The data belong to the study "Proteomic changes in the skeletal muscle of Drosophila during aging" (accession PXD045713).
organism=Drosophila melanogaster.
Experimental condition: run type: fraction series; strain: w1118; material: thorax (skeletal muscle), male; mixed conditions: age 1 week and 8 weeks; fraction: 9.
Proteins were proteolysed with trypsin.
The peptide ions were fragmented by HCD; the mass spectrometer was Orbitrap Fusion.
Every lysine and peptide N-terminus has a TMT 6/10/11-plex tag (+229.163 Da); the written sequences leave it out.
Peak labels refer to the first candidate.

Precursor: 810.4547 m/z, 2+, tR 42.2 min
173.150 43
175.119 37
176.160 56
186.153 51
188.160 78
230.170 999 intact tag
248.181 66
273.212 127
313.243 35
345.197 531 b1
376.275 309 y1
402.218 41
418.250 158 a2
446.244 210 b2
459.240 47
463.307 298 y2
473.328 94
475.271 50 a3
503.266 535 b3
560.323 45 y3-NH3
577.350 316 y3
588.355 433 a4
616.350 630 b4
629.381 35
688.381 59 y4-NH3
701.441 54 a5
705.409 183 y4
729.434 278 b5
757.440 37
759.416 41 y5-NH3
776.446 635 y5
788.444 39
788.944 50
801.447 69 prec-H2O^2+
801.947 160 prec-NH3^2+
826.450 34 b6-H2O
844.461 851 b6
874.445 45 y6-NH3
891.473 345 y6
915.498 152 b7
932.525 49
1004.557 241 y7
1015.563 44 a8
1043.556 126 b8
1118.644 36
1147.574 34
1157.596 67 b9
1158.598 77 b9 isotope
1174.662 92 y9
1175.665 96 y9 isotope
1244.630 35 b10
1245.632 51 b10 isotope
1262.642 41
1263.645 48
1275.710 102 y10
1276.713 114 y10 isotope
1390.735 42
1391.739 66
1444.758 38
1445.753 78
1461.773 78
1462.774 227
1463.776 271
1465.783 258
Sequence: DTGIIDAQNSK (99%)
Modified residues: only the fixed ones | Monoisotopic mass: 1618.8932 Da | Precursor mass error: +1.0 ppm | Explained intensity: 80% | Bonds covered: 10 of 10 | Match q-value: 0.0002 | Protein match: Short stop, isoform H (shot, A1Z9J3) | Protein's organism: Drosophila melanogaster | Precursor neutral mass: 1618.895 Da